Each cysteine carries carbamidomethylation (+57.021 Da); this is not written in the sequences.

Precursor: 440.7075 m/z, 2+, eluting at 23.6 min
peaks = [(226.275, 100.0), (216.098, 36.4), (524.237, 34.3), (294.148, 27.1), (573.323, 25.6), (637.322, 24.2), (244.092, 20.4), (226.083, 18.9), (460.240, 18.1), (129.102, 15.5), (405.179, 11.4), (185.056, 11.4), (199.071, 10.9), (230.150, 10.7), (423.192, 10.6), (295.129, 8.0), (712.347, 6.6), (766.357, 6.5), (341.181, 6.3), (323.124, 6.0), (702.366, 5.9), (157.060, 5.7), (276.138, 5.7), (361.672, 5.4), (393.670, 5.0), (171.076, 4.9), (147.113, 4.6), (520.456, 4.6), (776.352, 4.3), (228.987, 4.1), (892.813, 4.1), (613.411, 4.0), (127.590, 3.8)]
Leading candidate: NELTEM[Oxidation]K
Match confidence: confident
Close rivals: none close
Calculated mass: 879.4008 Da; Order taken from the database: none
Peaks accounted for:
y1+	147.113
y2+	294.148
y3+	423.192
y4+	524.237
y5+	637.322
y6+	766.357
b2+	244.092
y1-H2O+	129.102
y2-CH4SO+	230.150
y2-H2O+	276.138
y3-H2O+	405.179
y4-CH4SO+	460.240
y5-CH4SO+	573.323
y6-CH4SO+	702.366
b2-H2O+	226.083
a2+	216.098

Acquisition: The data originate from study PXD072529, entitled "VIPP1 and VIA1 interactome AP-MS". The study's record names Synechocystis sp. PCC 6803 and Chlamydomonas reinhardtii. Proteins were cut into peptides with trypsin. Fragmentation method: HCD.